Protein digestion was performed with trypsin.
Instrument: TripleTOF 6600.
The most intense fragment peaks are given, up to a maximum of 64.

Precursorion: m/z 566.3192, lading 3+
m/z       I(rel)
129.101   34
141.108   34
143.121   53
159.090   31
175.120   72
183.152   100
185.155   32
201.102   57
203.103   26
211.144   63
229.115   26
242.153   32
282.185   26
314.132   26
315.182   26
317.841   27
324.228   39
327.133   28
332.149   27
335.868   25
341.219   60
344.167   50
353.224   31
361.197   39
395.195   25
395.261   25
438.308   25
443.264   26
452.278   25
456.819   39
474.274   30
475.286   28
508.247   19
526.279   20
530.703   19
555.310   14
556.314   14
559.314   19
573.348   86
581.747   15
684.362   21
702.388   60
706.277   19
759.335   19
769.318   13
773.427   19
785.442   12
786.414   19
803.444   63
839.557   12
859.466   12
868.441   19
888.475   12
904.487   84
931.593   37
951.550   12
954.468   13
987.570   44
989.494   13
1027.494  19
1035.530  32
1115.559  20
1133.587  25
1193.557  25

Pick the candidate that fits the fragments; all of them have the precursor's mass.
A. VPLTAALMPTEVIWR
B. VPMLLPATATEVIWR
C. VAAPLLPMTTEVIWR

Option C: VAAPLLPMTTEVIWR.

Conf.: near certain, 99%
Fragment annotation: 175.120 -> y1 | 361.197 -> y2 | 474.274 -> y3 | 573.348 -> y4 | 702.388 -> y5 | 803.444 -> y6 | 904.487 -> y7 | 1035.530 -> y8 | 242.153 -> b3 | 452.278 -> b5 | 344.167 -> y2-NH3 | 556.314 -> y4-NH3 | 785.442 -> y6-H2O | 786.414 -> y6-NH3 | 1115.559 -> y9-NH3 | 324.228 -> PLL internal | 159.090 -> immonium W